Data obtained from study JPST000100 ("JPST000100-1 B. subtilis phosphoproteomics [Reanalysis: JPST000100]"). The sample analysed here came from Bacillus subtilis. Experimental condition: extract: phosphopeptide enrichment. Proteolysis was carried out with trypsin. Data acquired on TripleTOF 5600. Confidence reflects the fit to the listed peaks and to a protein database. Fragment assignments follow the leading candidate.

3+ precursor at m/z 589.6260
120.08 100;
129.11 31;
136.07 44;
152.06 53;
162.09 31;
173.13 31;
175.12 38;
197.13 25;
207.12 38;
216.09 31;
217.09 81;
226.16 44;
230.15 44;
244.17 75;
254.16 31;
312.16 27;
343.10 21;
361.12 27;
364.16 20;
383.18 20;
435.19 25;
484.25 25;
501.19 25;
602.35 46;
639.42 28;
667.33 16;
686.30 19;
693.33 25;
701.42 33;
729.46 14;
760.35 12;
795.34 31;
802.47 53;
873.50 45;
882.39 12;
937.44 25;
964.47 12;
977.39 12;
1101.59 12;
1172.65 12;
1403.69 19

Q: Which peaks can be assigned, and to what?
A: y2 (244.17), y5 (602.35), y6 (701.42), y7 (802.47), y8 (873.50), y10 (1101.59), y11 (1172.65), b4 (435.19), a2 (207.12), internal EAC[+57.0215] (361.12), immonium F (120.08)

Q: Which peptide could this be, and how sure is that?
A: FSEAC[+57.0215]AEVATVETKPK
Probability correct: 0.99
Other contenders: none close

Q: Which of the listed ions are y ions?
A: y2, y5, y6, y7, y8, y10 and y11.